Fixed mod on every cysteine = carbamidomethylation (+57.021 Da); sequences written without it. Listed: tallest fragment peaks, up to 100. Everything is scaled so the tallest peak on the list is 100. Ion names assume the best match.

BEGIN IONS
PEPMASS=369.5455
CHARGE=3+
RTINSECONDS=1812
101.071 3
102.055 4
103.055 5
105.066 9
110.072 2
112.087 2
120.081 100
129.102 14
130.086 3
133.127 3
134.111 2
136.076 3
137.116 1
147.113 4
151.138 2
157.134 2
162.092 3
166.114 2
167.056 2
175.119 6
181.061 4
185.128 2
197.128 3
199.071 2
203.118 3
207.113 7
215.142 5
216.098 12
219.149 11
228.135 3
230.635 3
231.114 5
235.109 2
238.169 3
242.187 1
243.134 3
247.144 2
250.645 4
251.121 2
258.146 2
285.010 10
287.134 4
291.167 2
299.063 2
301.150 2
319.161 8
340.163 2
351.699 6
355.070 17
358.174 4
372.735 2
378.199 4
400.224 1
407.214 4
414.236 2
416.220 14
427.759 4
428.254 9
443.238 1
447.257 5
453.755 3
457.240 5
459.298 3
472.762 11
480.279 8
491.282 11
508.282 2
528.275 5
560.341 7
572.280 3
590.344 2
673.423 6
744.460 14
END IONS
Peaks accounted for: {"immonium F": 120.081, "y7": 744.460, "y1-H2O": 129.102, "internal-SQ": 216.098, "y8-NH3++": 428.254, "y3": 319.161, "y9++": 480.279, "a2": 207.113, "y5": 560.341, "y6": 673.423, "y4": 447.257, "y8-H2O++": 427.759, "y1": 147.113, "internal-SQA": 287.134, "y1-NH3": 130.086, "immonium Q": 101.071, "internal-AL-CO": 157.134, "internal-AL": 185.128, "internal-LKGD": 414.236, "b2": 235.109, "y3-H2O": 301.150, "y7++": 372.735, "internal-LK": 242.187}
Best hit: FSQALLKGDK, high
PTMs: none | Monoisotopic mass: 1105.6132 Da | Intensity explained: 51% | Backbone bonds with an ion: 8 of 9 | Order taken from the database: G8-D9

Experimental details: Sample organism: Homo sapiens. Recorded for this sample: extract: whole proteome; method: triplex SILAC (light/medium/heavy), basic reversed-phase fractionation, Q Exactive; silac mix: light DMSO, medium lenalidomide 1 uM, heavy lenalidomide 10 uM; fraction: 09. Proteins were subjected to digestion with trypsin. Fragmentation: HCD.